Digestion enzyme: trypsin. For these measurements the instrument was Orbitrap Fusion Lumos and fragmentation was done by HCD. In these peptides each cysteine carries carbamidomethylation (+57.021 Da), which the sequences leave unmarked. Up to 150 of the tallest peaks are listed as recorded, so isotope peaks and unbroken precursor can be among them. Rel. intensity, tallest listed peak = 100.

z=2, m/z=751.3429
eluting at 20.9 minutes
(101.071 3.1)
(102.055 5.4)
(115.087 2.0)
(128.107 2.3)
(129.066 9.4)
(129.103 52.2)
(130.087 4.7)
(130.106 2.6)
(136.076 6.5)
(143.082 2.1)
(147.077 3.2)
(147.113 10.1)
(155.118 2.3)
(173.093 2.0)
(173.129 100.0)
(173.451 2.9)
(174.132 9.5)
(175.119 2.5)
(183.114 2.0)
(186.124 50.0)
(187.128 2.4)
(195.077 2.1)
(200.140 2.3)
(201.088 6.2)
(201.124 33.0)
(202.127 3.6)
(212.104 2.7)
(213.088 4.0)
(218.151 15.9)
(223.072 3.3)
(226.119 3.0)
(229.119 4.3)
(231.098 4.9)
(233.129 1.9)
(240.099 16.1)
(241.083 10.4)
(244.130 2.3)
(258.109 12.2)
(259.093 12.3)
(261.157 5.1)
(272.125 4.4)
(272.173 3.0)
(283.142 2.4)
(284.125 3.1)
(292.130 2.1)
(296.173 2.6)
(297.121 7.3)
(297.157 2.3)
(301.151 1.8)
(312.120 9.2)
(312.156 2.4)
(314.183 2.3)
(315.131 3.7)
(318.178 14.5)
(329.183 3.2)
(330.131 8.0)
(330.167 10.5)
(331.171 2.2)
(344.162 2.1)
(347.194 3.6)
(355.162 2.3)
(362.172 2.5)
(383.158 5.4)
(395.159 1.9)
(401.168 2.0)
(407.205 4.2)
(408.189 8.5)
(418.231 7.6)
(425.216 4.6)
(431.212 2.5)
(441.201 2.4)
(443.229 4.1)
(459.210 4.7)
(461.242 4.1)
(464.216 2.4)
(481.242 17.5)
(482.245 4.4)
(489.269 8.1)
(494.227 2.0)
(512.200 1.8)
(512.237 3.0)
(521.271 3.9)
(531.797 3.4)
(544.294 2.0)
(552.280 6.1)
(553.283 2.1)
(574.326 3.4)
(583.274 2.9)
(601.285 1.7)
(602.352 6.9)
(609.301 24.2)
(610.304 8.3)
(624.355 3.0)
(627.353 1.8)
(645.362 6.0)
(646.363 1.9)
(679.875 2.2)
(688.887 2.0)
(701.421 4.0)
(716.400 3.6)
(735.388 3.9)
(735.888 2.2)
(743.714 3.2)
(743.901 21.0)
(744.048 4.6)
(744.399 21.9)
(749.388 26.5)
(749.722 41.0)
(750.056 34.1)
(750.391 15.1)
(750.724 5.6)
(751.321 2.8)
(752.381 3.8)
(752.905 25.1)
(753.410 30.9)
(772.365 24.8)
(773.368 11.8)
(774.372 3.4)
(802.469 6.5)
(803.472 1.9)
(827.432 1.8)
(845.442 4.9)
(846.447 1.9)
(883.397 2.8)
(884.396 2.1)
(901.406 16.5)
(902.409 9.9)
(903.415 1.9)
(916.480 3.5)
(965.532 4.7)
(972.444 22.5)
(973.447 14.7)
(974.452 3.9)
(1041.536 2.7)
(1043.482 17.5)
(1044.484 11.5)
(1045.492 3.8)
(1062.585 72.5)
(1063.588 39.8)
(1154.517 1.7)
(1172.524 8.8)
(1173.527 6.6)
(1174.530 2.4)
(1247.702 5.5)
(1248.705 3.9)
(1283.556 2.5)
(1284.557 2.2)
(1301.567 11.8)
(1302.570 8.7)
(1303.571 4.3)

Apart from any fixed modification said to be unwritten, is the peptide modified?
No modifications to list.

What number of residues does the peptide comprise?
It has 14 residues.

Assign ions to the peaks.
{"147.113": "y(1) +K", "261.157": "y(2) +N", "318.178": "y(3) +G", "481.242": "y(4) +Y", "552.280": "y(5) +A", "609.301": "y(6) +G", "772.365": "y(7) +Y", "901.406": "y(8) +E", "972.444": "y(9) +A", "1043.482": "y(10) +A", "1172.524": "y(11) +E", "1301.567": "y(12) +E", "201.124": "b(2) +TV", "330.167": "b(3) +E", "459.210": "b(4) +E", "601.285": "b(6) +AA", "129.103": "y(1)-H2O", "130.087": "y(1)-NH3", "244.130": "y(2)-NH3", "301.151": "y(3)-NH3", "464.216": "y(4)-NH3", "883.397": "y(8)-H2O", "1154.517": "y(11)-H2O", "1283.556": "y(12)-H2O", "183.114": "b(2)-H2O", "312.156": "b(3)-H2O", "441.201": "b(4)-H2O", "512.237": "b(5)-H2O", "583.274": "b(6)-H2O", "173.129": "a(2)", "431.212": "a(4)", "272.125": "internal EAA", "292.130": "internal YGA", "312.120": "internal EEA-H2O", "330.131": "internal EEA", "401.168": "internal EEAA", "102.055": "immonium E", "136.076": "immonium Y", "130.106": "y(1)-H2O+i", "174.132": "a(2)+i", "202.127": "b(2)+i", "331.171": "b(3)+i", "482.245": "y(4)+i", "553.283": "y(5)+i", "610.304": "y(6)+i", "773.368": "y(7)+i", "774.372": "y(7)+2i", "884.396": "y(8)-H2O+i", "902.409": "y(8)+i", "903.415": "y(8)+2i", "973.447": "y(9)+i", "974.452": "y(9)+2i", "1044.484": "y(10)+i", "1045.492": "y(10)+2i", "1173.527": "y(11)+i", "1174.530": "y(11)+2i", "1284.557": "y(12)-H2O+i", "1302.570": "y(12)+i", "1303.571": "y(12)+2i"}

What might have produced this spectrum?
TVEEAAEYGAYGNK 0.99

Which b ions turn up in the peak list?
b2, b3, b4 and b6.